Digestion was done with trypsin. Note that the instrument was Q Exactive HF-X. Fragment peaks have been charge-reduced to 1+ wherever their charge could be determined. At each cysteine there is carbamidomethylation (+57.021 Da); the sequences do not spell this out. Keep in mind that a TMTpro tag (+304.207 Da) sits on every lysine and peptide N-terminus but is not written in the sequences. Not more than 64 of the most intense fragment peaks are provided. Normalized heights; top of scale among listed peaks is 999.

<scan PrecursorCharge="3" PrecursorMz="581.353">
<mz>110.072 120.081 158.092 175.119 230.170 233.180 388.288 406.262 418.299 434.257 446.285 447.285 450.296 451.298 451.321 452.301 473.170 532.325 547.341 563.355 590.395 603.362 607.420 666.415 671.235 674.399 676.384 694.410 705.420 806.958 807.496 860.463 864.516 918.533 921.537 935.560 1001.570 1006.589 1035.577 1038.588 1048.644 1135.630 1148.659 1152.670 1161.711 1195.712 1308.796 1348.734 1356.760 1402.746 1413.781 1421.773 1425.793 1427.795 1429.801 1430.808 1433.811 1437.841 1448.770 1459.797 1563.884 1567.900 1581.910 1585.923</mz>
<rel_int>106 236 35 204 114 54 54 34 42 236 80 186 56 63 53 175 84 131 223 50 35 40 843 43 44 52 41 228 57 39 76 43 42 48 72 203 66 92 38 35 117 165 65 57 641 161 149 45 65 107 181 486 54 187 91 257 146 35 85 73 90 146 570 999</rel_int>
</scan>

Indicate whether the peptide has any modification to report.
Yes. On the peptide: deamidation on Q1.

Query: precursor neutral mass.
Taking the proton mass 1.00728 off the m/z and then multiplying by 3 gives 1741.037 Da.

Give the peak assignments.
ion	m/z
y2	607.420
b1	434.257
imm. F	120.081
b3	694.410
b2	547.341
y1	175.119
y6	935.560
b8	1135.630
y8	1195.712
y9	1308.796
y7	1048.644
b4	807.496
b6	921.537
y3-NH3	705.420
y6-NH3	918.533
a3	666.415
b5	864.516
y2-NH3	590.395
y1-NH3	158.092
a1	406.262

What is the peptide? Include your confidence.
Q(deam)IFLGGVDKR
ID confidence: 99%

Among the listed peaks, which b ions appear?
b1, b2, b3, b4, b5, b6 and b8.

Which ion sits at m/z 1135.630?
m/z: 1135.630 | Ion: b8 | Description: the first 8 residues (QIFLGGVD), charge 1+